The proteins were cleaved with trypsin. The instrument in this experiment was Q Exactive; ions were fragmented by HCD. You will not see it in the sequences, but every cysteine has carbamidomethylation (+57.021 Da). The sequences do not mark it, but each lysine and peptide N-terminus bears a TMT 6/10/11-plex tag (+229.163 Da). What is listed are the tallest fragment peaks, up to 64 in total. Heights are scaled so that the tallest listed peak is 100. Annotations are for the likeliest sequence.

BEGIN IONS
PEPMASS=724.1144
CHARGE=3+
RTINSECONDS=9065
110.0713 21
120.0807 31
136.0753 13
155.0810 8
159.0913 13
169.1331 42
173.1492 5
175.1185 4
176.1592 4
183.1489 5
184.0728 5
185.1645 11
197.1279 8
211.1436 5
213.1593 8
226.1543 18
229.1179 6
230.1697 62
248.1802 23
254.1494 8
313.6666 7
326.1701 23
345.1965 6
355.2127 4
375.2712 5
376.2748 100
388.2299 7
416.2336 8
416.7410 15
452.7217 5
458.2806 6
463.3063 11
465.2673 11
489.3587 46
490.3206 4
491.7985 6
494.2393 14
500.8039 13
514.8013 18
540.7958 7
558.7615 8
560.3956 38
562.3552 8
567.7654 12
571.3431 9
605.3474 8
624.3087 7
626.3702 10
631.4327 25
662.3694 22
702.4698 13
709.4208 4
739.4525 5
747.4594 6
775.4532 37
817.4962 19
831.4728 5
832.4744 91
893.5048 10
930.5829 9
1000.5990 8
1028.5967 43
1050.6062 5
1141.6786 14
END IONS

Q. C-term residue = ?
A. Lysine (K)

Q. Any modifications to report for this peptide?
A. Nope.

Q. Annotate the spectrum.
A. y1 +K (376.2748), y2 +L (489.3587), y3 +A (560.3956), y4 +A (631.4327), y5 +A (702.4698), y6 +D (817.4962), y7 +L (930.5829), b1 +D (345.1965), b2 +I (458.2806), b3 +F (605.3474), b4 +G (662.3694), b5 +L (775.4532), b6 +G (832.4744), b8 +PV (1028.5967), b9 +L (1141.6786), a5 (747.4594), a8 (1000.5990), internal GP (155.0810), internal PV-CO (169.1331), internal VL-CO (185.1645), internal PV (197.1279), internal VL (213.1593), internal LD (229.1179), internal GPV (254.1494), immonium F (120.0807), intact tag (230.1697)

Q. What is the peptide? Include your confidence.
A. DIFGLGPVLVLDAAALK
Chance of being right: 99%

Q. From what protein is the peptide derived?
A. Interferon-related developmental regulator 2 (Ifrd2, Q9D8U0), residues 390 to 406.